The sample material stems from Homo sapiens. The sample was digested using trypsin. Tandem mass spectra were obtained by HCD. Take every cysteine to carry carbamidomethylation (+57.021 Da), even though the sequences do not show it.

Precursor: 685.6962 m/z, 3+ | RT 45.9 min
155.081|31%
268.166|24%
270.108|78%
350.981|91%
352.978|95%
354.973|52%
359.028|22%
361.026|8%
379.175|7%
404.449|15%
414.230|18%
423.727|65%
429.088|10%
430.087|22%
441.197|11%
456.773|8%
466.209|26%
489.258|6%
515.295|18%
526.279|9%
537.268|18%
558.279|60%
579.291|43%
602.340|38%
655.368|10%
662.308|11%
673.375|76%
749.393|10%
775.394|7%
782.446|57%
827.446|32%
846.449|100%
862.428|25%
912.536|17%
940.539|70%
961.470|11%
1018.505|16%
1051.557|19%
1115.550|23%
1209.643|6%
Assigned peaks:
m/z 155.081: int. PG
m/z 268.166: int. PGL
m/z 270.108: int. PGD
m/z 379.175: y3
m/z 414.230: b8++
m/z 423.727: y8++
m/z 466.209: y4
m/z 489.258: b4
m/z 515.295: y5-CH4SO
m/z 526.279: y11-CH4SO++
m/z 537.268: int. PGLPGD
m/z 558.279: y11++
m/z 579.291: y5
m/z 602.340: b5
m/z 655.368: b6-H2O
m/z 673.375: b6
m/z 749.393: y7
m/z 775.394: y16-NH3++
m/z 782.446: y8-CH4SO
m/z 827.446: b8
m/z 846.449: y8
m/z 912.536: a9
m/z 940.539: b9
m/z 961.470: y9
m/z 1018.505: y10
m/z 1051.557: y11-CH4SO
m/z 1115.550: y11
m/z 1209.643: b12
Candidates, best first:
- THIHLAPGLPGDPGIISGM[Oxidation]R 99%
Intensity explained: 71%
Bond coverage: 12 of 19
Protein match: tRNA 2'-phosphotransferase 1 (TRPT1, Q86TN4)
Protein's organism: Homo sapiens
Precursor neutral mass: 2054.067 Da
Residues whose order the peaks leave open: T1-H4, P7-G8, G14-I15, G18-R20